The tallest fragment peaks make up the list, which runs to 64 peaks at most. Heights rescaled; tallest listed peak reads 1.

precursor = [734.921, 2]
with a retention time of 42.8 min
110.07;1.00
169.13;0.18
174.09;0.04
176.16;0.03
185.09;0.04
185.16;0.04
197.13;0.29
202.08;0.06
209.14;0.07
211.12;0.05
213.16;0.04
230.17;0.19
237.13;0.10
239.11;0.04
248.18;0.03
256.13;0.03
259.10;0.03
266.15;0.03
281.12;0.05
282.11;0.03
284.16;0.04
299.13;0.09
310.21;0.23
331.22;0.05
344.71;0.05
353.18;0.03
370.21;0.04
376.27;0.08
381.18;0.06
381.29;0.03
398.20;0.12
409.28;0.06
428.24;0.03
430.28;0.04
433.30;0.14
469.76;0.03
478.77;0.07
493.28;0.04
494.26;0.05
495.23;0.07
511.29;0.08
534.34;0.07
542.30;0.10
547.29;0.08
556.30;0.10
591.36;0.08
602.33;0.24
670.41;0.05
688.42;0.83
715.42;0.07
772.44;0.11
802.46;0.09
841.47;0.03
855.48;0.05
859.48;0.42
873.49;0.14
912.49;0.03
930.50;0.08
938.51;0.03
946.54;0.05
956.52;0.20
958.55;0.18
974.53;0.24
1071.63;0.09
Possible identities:
* NSPVLVGNPGTGK[TMT6plex] | 0.99
Modified residues: a TMT 6/10/11-plex tag on K13
Chemical formula: C61[13C]4H110N17[15N]O20
Calculated mass: 1467.8248 Da
Matched intensity: 46%
Measured neutral mass: 1467.827 Da
Labelled peaks: 174.09: a2, 202.08: b2, 230.17: tag ion, 256.13: internal PGT, 266.15: internal SPV-H2O, 281.12: b3-H2O, 282.11: b3-NH3, 284.16: internal SPV, 299.13: b3, 310.21: internal PVL, 370.21: a4, 376.27: y1, 381.18: b4-NH3, 398.20: b4, 409.28: internal PVLV, 433.30: y2, 493.28: b5-H2O, 494.26: b5-NH3, 511.29: b5, 534.34: y3, 591.36: y4, 670.41: y5-H2O, 688.42: y5, 802.46: y6, 841.47: y7-H2O, 859.48: y7, 958.55: y8, 1071.63: y9

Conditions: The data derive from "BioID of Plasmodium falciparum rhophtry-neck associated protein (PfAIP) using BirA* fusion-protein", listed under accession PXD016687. The sample analysed here came from Plasmodium falciparum. Sample conditions: material: schizont-infected erythrocytes; genotype: PfAIP-2xFKBP-GFP with mCherry-FRB-BirA* ligase; extract: streptavidin enrichment of biotinylated proteins; method: TMT labelling, nanoLC-MS/MS Q Exactive Plus, positive DDA; mixed samples: rapalog-treated and untreated. Peptides were generated by digestion with trypsin.